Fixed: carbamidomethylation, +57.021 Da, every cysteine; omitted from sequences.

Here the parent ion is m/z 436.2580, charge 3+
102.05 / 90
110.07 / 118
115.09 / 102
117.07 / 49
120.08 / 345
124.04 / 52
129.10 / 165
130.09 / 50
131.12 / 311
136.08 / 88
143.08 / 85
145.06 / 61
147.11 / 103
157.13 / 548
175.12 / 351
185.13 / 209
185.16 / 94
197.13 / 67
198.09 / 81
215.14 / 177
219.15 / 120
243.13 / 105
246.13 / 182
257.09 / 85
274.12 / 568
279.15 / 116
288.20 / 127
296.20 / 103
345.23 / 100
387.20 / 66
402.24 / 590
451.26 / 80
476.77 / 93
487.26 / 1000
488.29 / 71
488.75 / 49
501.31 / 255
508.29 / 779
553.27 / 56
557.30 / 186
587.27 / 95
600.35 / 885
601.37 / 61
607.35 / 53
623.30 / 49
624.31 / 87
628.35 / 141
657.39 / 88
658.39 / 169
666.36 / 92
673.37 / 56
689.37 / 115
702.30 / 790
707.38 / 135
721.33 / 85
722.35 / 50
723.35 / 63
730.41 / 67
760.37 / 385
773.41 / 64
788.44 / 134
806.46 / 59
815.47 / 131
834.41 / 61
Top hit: ALVAHGASVVGAVR, firm, 99%
Mods: none
Monoisotopic mass: 1305.7517 Da
Bonds covered: 8 of 13
Measured neutral mass: 1305.752 Da
What each peak is:
* 175.12 = y1
* 345.23 = y3
* 402.24 = y4
* 501.31 = y5
* 815.47 = y9
* 476.77 = y10++
* 185.13 = b2
* 707.38 = b8
* 806.46 = b9
* 689.37 = b8-H2O
* 788.44 = b9-H2O
* 508.29 = b12-H2O++
* 157.13 = a2
* 110.07 = imm(H)

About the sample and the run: The digesting enzyme was trypsin. The peptide ions were fragmented by HCD; the mass spectrometer was Orbitrap Exploris 480.